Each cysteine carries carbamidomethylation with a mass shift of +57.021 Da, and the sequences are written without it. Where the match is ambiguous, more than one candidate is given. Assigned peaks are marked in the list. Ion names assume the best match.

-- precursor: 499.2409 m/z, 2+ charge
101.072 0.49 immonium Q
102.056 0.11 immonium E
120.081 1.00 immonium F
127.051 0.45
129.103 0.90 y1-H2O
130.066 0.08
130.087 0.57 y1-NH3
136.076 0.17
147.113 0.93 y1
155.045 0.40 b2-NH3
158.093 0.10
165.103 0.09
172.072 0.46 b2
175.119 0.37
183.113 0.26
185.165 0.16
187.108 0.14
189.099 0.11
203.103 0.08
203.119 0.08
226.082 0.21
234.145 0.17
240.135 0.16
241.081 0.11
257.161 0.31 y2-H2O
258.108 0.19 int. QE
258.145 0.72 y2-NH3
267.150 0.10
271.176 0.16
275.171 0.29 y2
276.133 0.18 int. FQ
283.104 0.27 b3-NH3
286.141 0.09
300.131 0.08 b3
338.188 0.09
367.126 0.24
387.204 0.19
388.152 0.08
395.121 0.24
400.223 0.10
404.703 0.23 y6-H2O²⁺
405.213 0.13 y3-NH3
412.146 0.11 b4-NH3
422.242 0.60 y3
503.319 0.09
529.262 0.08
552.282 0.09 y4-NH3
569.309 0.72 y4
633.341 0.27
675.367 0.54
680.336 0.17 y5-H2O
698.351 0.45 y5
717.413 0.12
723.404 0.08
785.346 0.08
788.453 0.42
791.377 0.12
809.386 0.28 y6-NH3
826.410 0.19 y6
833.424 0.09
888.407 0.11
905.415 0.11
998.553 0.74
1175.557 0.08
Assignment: GNQEFFQK
Confidence in the match: high, 99%
Mods: none | Formula: C45H64N12O14 | Calculated monoisotopic mass: 996.4665 Da | Bonds covered: 6 of 7 | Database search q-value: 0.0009 | From protein: Alanine aminotransferase, putative (TB927.1.3950, Q4GYI2) | Protein's organism: Trypanosoma brucei | Order not fixed by the main ion series: G1-N2

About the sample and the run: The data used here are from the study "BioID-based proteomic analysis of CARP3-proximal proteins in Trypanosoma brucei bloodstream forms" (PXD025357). In terms of species, the sample is from Trypanosoma brucei. Sample details: material: cells; time: bloodstream form. Cleavage enzyme: trypsin. Acquired on Q Exactive. These are deconvoluted peaks, so an ion of higher charge, the precursor included, can appear at its 1+ m/z.